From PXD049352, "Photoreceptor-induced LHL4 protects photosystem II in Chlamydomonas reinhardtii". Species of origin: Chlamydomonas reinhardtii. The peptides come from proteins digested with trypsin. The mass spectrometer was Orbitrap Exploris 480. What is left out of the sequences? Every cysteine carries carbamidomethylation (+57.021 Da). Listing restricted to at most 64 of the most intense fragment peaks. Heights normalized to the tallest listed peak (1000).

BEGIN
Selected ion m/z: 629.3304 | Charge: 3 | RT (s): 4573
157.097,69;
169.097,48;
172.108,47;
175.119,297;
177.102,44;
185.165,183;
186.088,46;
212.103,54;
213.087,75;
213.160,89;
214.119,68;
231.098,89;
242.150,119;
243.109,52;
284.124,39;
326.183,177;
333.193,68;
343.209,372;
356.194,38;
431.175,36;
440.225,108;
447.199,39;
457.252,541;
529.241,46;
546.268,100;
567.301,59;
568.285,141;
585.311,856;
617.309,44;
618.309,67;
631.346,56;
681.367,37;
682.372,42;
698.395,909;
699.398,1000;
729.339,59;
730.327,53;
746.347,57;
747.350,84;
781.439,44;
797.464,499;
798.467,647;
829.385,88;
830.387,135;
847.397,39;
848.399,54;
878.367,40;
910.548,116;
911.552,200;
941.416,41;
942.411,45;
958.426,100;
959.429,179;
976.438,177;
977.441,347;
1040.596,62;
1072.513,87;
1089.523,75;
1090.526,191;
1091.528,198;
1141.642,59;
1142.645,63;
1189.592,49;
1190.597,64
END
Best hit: VGGFGQAETEIVLQNPAR (prob. 99%)
PTMs: none | Elemental formula: C82H132N24O27 | Calculated monoisotopic mass: 1884.9694 Da | Mass error: -0.0 ppm | Intensity explained: 58% | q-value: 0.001 | Taxon: Chlamydomonas reinhardtii | Peptide ends: one end was not made by the enzyme | Order not shown by the fragments: V1-G2, F4-Q6, P16-A17
Fragment annotation:
157.097	b2
169.097	int(PA)
172.108	y3²⁺
175.119	y1
185.165	int(IV-CO)
186.088	int(GQ)
212.103	int(NP)
213.087	int(ET-H2O)
213.160	int(IV)
214.119	b3
231.098	int(ET)
242.150	int(LQ)
243.109	int(QN)
326.183	y3-NH3
343.209	y3
356.194	int(LQN)
431.175	int(AETE)
440.225	y4-NH3
457.252	y4
529.241	b6-NH3
546.268	b6
568.285	y5-NH3
585.311	y5
617.309	b7
681.367	y6-NH3
698.395	y6
746.347	b8
797.464	y7
829.385	b9-H2O
847.397	b9
910.548	y8
958.426	b10-H2O
976.438	b10
1089.523	b11